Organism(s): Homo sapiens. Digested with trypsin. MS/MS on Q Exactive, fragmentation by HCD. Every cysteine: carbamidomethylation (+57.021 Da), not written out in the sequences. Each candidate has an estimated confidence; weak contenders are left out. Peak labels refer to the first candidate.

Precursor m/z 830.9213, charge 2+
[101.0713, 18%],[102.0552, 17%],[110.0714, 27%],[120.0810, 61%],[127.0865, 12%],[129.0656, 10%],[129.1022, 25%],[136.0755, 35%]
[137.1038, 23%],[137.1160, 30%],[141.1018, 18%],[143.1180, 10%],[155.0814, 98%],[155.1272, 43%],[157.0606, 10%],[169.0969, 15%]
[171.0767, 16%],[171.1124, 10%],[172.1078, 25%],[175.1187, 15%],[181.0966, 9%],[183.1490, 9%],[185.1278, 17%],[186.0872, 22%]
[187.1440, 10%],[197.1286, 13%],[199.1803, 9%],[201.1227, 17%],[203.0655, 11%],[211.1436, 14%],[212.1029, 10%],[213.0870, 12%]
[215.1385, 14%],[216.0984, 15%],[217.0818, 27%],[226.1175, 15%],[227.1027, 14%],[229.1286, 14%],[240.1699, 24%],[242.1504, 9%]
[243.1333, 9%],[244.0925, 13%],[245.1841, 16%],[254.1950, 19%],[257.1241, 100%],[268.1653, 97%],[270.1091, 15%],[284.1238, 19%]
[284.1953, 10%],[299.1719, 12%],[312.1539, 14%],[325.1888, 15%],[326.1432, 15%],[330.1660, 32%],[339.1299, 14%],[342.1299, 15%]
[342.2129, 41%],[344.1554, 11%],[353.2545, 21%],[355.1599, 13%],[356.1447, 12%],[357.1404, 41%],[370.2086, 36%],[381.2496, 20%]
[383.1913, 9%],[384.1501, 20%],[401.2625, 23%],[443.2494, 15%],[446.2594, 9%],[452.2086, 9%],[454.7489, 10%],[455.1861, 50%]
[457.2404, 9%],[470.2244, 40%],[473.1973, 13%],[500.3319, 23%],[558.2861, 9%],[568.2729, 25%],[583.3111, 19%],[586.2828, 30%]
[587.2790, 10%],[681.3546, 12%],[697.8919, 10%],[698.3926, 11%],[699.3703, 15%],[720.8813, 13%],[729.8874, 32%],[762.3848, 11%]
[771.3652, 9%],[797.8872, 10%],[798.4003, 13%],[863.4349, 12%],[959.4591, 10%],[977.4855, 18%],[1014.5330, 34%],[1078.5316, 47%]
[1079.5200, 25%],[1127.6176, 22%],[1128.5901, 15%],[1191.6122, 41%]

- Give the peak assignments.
  y1+ +K(+8): 155.1272
y2+ +V: 254.1950
y3+ +F: 401.2625
y4+ +V: 500.3319
y6+ +M(ox)D: 762.3848
y7+ +T: 863.4349
y8+ +N: 977.4855
y9+ +T: 1078.5316
y10+ +L: 1191.6122
y12++ +GL: 681.3546
y13++ +P: 729.8874
b2+ +SD: 203.0655
b4+ +PG: 357.1404
b5+ +L: 470.2244
b6+ +L: 583.3111
b8+ +TN: 798.4003
y1-H2O+: 137.1160
y6-CH4SO+: 698.3926
y8-H2O+: 959.4591
y9-CH4SO+: 1014.5330
y10-CH4SO+: 1127.6176
y13-CH4SO++: 697.8919
y13-H2O++: 720.8813
b4-H2O+: 339.1299
b5-H2O+: 452.2086
int PGL: 268.1653
int DPG: 270.1091
int GLL: 284.1953
int PGLL: 381.2496
int DPGL: 383.1913
imm F: 120.0810

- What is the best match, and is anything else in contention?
  SDPGLLTNTM(ox)DVFVK(+8) [very high, 99%]

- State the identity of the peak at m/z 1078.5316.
  m/z 1078.5316 = y9+; the last 9 residues (TNTMDVFVK), charge 1+.